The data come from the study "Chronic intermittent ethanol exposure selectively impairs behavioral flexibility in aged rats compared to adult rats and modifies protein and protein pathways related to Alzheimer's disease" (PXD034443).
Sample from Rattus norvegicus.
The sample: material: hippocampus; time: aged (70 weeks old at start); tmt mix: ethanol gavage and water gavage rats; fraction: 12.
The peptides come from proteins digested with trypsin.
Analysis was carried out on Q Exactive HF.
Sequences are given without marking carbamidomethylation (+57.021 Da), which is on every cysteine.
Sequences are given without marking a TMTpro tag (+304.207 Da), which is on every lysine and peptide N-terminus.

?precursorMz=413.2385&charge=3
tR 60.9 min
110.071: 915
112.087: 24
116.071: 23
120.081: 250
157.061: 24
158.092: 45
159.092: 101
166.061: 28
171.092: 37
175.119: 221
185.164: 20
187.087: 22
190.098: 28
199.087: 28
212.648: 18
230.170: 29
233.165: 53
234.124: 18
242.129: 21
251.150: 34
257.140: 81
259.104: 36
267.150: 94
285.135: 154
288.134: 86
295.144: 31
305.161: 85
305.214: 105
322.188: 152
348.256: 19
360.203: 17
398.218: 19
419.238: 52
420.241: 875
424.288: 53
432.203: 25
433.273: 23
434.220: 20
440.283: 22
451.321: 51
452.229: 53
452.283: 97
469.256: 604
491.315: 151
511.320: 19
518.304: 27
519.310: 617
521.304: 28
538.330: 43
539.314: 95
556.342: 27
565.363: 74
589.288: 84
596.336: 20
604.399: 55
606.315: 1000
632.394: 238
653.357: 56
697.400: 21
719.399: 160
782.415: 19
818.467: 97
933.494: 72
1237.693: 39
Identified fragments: 110.071 is Imm-H | 112.087 is Imm-R-NH3 | 120.081 is Imm-F | 158.092 is y1-NH3 | 175.119 is y1 | 251.150 is internal IH | 257.140 is internal HF-CO | 267.150 is internal FF-CO | 285.135 is internal HF | 295.144 is internal FF | 305.161 is y2-NH3 | 305.214 is tag ion | 322.188 is y2 | 360.203 is y5^2+ | 398.218 is internal IHF | 420.241 is b1 | 432.203 is internal HFF | 452.229 is y3-NH3 | 469.256 is y3 | 491.315 is a2 | 519.310 is b2 | 589.288 is y4-NH3 | 604.399 is a3 | 606.315 is y4 | 632.394 is b3 | 719.399 is y5 | 818.467 is y6
Plausible peptides:
1. DVIHFFR (99%)
Modifications: only the fixed ones
Elemental formula: C53[13C]7H89N13[15N]2O13
Matched intensity: 81%
Bond coverage: 6 of 6
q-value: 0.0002
Observed mass: 1236.694 Da